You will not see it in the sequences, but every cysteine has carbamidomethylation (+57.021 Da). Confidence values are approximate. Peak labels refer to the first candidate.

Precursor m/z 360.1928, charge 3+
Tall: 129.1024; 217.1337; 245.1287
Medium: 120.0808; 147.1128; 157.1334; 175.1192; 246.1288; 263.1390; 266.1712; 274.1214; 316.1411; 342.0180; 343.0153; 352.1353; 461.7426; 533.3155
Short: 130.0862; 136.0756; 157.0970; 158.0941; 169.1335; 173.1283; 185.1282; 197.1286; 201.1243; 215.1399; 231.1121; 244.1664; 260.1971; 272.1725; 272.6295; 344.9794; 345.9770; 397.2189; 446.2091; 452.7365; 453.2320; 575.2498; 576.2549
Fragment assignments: 120.08 (immonium F) | 129.10 (a2) | 157.10 (b2) | 158.09 (y1-NH3) | 175.12 (y1) | 266.17 (y4(2+)) | 397.22 (y6(2+)) | 453.23 (y7-NH3(2+)) | 461.74 (y7(2+))
Ranking:
* GVEFDSLRR | 0.90
Modified residues: none
Molecular formula: C46H75N15O15
Precursor mass error: -0.1 ppm
Intensity explained: 24%
Bonds covered: 4 of 8
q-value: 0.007
Protein: non-specific serine/threonine protein kinase (CBK1, A0ABP0D391)
Precursor neutral mass: 1077.557 Da
Residues whose order the peaks leave open: G1-V2, F4-D5, S6-R8

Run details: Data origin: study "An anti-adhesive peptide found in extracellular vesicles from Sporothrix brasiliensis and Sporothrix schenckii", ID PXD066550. The specimen is from Sporothrix sp. The digesting enzyme was trypsin. Recorded with HCD fragmentation (instrument: Orbitrap Exploris 480).